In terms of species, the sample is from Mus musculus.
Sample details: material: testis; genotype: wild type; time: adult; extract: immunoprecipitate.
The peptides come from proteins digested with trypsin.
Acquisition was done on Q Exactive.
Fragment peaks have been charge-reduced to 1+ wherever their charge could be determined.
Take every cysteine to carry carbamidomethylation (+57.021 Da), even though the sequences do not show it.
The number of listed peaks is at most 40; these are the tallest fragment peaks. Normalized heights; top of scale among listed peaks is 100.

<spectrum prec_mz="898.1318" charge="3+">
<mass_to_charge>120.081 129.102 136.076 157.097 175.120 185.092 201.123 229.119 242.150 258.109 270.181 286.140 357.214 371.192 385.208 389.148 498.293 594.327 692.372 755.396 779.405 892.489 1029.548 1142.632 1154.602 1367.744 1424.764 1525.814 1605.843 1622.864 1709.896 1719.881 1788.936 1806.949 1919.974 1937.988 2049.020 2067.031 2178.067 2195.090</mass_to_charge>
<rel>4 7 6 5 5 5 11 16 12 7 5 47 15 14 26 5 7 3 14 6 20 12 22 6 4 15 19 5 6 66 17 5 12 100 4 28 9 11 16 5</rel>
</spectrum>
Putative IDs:
#1 DLGVLQEMPSPTGPQLHLSPTFATR: 99%
PTMs: none | Theoretical neutral mass: 2691.3690 Da | Error: +1.7 ppm | Intensity explained: 98% | Backbone bonds with an ion: 18 of 24 | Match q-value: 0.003 | Protein match: Glycerol-3-phosphate acyltransferase 2, mitochondrial (Gpat2, Q14DK4) | Position in protein: 761-785 | Protein's organism: Mus musculus | Precursor neutral mass: 2691.374 Da
Peak labels: Imm-F (120.081); int. GV-CO (129.102); int. GV (157.097); y1+ (175.120); int. PS (185.092); a2+ (201.123); b2+ (229.119); int. LQ (242.150); int. QE (258.109); int. LGV (270.181); b3+ (286.140); a4+ (357.214); int. LQE (371.192); b4+ (385.208); int. QEM (389.148); b5+ (498.293); int. PTGPQL (594.327); y6+ (692.372); b7+ (755.396); y7+ (779.405); y8+ (892.489); y9+ (1029.548); y10+ (1142.632); y21++ (1154.602); y12+ (1367.744); y13+ (1424.764); y14+ (1525.814); y15-NH3+ (1605.843); y15+ (1622.864); y16+ (1709.896); y17-H2O+ (1788.936); y17+ (1806.949); y18-H2O+ (1919.974); y18+ (1937.988); y19-H2O+ (2049.020); y19+ (2067.031); y20-NH3+ (2178.067); y20+ (2195.090)